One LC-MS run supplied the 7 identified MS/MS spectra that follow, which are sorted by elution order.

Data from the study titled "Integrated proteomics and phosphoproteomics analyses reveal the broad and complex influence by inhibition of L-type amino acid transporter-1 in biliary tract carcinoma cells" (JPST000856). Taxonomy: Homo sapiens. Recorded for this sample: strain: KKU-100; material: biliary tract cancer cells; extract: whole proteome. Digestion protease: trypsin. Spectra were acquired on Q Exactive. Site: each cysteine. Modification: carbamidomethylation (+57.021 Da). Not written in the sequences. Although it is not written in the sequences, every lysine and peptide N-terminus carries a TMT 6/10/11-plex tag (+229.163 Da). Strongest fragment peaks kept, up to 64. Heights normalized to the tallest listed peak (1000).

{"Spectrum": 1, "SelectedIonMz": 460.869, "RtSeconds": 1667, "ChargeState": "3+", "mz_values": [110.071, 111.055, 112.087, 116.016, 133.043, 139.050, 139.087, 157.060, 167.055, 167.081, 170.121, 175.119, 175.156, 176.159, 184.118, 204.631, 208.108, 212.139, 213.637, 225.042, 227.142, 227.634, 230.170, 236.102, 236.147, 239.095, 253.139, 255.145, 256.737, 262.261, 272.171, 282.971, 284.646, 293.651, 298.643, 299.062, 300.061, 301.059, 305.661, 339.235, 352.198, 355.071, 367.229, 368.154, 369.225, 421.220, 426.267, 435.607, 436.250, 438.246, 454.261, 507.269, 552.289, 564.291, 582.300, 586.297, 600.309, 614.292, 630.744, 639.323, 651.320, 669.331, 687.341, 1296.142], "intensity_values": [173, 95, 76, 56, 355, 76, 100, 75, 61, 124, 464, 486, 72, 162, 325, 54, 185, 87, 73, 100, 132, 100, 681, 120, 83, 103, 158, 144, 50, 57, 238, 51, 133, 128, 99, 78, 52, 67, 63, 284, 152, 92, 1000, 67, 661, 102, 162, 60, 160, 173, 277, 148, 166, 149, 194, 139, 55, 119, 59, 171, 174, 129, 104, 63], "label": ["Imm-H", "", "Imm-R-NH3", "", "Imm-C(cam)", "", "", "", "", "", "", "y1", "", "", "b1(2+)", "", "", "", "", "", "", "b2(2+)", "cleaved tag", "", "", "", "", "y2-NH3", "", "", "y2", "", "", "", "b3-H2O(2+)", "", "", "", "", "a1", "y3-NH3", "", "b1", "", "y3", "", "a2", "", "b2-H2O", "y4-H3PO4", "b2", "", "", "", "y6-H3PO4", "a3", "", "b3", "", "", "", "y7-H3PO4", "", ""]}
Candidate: HSCSGSS(ph)PPR
Conf.: high
Next best: HSCS(ph)GSSPPR, very low
The peaks do not settle the modification site.
Calculated mass: 1379.5856 Da; Matched intensity: 58%; Cleavages seen: 6 of 9; Residues whose order the peaks leave open: S4-S7

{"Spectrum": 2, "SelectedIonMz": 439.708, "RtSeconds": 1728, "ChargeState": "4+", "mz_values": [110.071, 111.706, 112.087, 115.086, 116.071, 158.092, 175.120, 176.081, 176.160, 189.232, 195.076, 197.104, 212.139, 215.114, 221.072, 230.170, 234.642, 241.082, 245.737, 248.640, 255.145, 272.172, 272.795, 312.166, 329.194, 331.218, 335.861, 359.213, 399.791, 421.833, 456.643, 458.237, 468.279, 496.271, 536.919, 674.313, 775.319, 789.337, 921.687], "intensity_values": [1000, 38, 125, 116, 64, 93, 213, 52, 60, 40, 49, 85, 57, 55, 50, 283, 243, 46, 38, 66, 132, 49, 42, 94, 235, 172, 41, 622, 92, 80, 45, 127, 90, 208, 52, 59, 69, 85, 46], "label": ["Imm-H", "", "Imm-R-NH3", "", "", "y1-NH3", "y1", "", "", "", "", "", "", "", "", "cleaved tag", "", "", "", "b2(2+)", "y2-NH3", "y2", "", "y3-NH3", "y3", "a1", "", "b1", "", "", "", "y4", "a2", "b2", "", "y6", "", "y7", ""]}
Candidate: EHEEGRDSEEGPR
Conf.: very high
Next best: n/a
Calculated mass: 1754.8023 Da; Matched intensity: 71%; Cleavages seen: 8 of 12; Residues whose order the peaks leave open: E3-R6, S8-E9

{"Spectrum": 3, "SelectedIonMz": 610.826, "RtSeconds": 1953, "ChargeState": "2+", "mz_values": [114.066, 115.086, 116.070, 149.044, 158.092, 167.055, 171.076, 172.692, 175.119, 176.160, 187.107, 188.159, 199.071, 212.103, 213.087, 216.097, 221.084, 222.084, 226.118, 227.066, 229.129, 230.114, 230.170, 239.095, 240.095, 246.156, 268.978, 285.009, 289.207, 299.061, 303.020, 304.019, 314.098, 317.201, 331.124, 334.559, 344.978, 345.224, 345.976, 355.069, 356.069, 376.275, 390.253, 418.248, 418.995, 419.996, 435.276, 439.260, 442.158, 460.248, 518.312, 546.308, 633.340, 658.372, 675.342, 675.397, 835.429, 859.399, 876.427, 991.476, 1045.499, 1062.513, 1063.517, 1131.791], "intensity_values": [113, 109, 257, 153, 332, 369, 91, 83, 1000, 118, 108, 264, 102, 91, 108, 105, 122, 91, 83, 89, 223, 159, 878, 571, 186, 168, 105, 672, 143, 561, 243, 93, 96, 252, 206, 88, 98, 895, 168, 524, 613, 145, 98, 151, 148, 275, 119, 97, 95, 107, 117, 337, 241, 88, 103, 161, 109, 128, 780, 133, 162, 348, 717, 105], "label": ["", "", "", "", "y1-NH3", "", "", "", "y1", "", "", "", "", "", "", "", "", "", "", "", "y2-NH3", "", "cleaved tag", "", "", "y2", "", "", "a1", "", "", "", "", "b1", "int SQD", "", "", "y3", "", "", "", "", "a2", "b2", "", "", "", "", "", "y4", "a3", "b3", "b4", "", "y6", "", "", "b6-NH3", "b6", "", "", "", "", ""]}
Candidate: STQSQDVAR
Conf.: very high
Next best: n/a
Calculated mass: 1219.6360 Da; Matched intensity: 40%; Cleavages seen: 8 of 8; Residues whose order the peaks leave open: none

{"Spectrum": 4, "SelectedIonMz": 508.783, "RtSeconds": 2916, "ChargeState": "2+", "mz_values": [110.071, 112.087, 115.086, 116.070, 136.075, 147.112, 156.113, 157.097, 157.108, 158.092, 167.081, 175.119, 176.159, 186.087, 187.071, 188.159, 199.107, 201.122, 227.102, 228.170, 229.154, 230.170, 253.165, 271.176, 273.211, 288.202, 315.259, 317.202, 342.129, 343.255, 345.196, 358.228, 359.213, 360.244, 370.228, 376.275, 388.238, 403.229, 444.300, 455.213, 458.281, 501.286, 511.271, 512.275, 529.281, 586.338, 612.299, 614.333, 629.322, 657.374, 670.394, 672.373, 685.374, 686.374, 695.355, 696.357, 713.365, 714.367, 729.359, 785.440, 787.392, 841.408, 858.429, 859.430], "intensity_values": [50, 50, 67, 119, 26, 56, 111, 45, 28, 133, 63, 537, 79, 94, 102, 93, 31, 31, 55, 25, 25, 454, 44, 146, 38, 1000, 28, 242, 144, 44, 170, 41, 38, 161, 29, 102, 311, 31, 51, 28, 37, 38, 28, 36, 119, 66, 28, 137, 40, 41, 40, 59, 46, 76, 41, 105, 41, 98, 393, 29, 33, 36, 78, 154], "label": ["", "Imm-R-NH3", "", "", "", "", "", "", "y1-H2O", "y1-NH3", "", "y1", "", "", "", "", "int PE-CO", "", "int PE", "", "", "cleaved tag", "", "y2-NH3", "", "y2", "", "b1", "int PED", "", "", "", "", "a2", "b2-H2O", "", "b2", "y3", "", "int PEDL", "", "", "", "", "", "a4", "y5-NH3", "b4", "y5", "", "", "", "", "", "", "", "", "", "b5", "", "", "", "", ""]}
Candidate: SAPEDLR
Conf.: high
Next best: n/a
Calculated mass: 1015.5501 Da; Matched intensity: 60%; Cleavages seen: 5 of 6; Residues whose order the peaks leave open: P3-E4

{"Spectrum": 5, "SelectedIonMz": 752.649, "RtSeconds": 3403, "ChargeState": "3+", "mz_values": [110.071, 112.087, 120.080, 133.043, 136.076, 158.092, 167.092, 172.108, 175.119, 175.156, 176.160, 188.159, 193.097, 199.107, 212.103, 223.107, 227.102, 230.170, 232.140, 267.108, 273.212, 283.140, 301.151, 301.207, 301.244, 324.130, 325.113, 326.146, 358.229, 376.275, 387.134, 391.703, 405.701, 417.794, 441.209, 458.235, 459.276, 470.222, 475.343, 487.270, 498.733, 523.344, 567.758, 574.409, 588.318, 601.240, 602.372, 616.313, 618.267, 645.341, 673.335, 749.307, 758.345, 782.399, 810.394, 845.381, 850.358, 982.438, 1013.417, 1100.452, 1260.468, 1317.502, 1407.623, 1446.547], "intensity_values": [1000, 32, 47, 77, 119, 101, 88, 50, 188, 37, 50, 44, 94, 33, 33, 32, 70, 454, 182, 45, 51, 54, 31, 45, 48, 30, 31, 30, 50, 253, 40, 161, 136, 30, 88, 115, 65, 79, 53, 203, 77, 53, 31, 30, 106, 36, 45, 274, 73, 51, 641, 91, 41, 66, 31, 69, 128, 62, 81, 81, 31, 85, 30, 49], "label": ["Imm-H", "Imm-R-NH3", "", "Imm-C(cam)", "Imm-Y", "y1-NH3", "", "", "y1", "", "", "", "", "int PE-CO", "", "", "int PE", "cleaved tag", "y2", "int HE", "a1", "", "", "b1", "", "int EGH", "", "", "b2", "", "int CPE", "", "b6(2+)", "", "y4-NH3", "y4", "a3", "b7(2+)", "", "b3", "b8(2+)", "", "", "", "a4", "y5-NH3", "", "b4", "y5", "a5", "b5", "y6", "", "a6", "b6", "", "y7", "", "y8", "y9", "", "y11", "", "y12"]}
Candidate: AGEEGHEGCSYTMCPEGR
Conf.: very high
Next best: n/a
Calculated mass: 2254.9244 Da; Matched intensity: 76%; Cleavages seen: 16 of 17; Residues whose order the peaks leave open: P15-E16

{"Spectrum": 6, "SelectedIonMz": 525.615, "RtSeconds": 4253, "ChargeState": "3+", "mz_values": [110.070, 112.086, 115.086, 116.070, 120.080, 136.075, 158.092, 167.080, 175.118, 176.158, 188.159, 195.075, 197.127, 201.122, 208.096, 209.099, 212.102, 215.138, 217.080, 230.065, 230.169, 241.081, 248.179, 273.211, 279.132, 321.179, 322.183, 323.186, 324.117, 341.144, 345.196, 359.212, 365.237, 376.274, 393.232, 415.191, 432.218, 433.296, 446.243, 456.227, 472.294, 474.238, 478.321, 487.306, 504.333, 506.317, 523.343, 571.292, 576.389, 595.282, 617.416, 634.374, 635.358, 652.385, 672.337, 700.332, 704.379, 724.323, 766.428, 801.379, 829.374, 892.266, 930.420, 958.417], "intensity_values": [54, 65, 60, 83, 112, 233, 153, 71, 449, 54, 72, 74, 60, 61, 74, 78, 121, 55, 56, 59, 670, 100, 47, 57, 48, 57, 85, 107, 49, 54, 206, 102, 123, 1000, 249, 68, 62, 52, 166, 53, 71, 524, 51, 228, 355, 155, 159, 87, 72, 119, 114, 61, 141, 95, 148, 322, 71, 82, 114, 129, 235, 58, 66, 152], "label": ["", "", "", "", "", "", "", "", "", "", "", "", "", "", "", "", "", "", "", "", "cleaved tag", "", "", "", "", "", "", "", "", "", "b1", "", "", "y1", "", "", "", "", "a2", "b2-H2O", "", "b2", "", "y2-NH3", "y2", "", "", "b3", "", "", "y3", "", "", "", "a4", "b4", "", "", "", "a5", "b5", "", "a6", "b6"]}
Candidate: DEPEEELQK
Conf.: very high
Next best: n/a
Calculated mass: 1573.8241 Da; Matched intensity: 49%; Cleavages seen: 8 of 8; Residues whose order the peaks leave open: none
Apparently also in the isolation window: YLESEEYQER, 3+, precursor 525.59. Ions: 175.118 = y1, 432.218 = y3, 506.317 = b2, 595.282 = y4, 635.358 = b3, 724.323 = y5

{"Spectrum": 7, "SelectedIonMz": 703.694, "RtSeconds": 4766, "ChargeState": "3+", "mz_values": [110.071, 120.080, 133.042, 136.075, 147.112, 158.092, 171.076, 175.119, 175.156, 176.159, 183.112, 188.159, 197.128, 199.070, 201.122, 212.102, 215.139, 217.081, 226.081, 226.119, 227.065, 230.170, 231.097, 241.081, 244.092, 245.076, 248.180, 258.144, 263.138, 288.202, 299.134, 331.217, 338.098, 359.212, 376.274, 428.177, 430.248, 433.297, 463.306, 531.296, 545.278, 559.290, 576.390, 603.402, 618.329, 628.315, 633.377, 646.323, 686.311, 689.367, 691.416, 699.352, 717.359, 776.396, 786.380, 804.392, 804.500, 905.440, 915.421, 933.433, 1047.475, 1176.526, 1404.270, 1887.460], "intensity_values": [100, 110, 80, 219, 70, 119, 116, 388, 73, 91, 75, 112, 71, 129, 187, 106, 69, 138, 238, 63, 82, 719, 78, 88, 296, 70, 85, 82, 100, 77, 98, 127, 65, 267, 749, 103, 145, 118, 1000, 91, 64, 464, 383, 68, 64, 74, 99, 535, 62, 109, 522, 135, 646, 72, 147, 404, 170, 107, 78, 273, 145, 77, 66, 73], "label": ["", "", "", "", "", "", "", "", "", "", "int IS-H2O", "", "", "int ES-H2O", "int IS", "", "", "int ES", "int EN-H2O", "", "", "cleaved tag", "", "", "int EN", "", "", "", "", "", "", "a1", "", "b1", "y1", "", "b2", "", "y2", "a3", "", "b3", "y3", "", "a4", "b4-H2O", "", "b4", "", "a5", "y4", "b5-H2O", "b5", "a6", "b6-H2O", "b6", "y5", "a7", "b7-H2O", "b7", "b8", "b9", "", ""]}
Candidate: EAESASENEEIDISK
Conf.: very high
Next best: n/a
Calculated mass: 2108.0527 Da; Matched intensity: 72%; Cleavages seen: 14 of 14; Residues whose order the peaks leave open: none